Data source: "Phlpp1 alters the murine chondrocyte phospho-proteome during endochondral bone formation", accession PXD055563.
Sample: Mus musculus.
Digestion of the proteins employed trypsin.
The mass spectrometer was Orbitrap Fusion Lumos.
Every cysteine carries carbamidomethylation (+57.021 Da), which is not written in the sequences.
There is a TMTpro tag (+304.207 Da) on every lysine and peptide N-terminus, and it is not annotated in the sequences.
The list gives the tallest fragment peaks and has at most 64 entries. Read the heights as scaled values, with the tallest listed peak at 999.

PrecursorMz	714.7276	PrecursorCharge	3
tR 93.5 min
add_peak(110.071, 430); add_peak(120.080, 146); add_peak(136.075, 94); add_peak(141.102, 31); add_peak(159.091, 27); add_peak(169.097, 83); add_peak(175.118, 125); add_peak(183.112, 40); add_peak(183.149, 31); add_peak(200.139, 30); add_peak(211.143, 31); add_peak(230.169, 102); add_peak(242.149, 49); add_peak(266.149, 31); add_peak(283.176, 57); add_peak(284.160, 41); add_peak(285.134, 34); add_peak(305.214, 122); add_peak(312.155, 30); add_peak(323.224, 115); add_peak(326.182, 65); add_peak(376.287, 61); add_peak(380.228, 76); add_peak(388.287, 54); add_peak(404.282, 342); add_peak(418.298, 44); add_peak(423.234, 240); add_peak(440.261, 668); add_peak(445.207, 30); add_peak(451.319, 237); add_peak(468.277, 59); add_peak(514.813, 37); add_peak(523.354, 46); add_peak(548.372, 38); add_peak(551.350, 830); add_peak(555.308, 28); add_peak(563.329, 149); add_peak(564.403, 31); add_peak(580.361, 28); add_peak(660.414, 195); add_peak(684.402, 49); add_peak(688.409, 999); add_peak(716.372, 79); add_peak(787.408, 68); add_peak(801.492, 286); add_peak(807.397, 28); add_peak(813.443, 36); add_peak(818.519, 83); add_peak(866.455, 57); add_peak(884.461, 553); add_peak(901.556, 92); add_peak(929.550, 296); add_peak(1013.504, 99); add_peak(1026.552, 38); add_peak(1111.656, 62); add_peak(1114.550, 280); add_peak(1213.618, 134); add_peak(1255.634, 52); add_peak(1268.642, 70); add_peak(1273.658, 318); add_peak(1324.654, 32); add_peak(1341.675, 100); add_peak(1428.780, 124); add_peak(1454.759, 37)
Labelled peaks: imm H = 110.071, imm F = 120.080, PA-28 internal = 141.102, PA internal = 169.097, y1 = 175.118, LQ internal = 242.149, PPA internal = 266.149, FH internal = 285.134, whole tag = 305.214, y3-17 = 326.182, a1 = 376.287, b1 = 404.282, y4-17 = 423.234, y4 = 440.261, EPAF internal = 445.207, b6(2+) = 514.813, a2 = 523.354, b2 = 551.350, a3 = 660.414, b3 = 688.409, y6 = 716.372, y7 = 787.408, b4 = 801.492, y8-18 = 866.455, y8 = 884.461, a5 = 901.556, b5 = 929.550, y9 = 1013.504, b7-18 = 1111.656, y10 = 1114.550, y11 = 1213.618, y12-17 = 1324.654, y12 = 1341.675, y13 = 1454.759
Interpretation: VFHLQVTEPAFEPPAR (confident, 99%)
Mods: only the fixed ones
Explained intensity: 76%
Source protein: Matrix remodeling-associated protein 8 (Mxra8, Q9DBV4)
Taxon: Mus musculus